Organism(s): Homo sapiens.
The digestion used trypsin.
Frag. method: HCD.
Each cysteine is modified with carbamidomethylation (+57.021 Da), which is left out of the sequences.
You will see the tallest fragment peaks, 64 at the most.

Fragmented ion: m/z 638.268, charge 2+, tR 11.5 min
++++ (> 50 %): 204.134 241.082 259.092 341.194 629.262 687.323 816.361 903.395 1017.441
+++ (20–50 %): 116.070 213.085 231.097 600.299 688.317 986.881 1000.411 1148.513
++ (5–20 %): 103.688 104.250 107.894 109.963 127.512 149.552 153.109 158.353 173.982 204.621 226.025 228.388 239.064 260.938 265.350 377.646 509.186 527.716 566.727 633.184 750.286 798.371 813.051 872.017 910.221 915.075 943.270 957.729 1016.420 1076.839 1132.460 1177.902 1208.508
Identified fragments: 204.134 [y2 +GK] | 341.194 [y3 +H] | 600.299 [y5 +CV] | 687.323 [y6 +S] | 816.361 [y7 +E] | 903.395 [y8 +S] | 1017.441 [y9 +N] | 1132.460 [y10 +D] | 259.092 [b2 +[Acetyl]-TD] | 1000.411 [y9-NH3] | 241.082 [b2-H2O] | 116.070 [a1] | 231.097 [a2] | 629.262 [precursor-H2O 2+]
Sequence: [Acetyl]-TDNSESCVHGK (confidence 99%)
Elemental formula: C49H78N16O22S | Monoisotopic mass: 1274.5197 Da | Explained intensity: 60% | Backbone bonds with an ion: 8 of 10 | From protein: Ectonucleotide pyrophosphatase/phosphodiesterase family member 1 (ENPP1, P22413) | Location: 862-872 | Organism: Homo sapiens | Observed mass: 1274.521 Da | Stretches of unproven order: C7-V8, G10-K11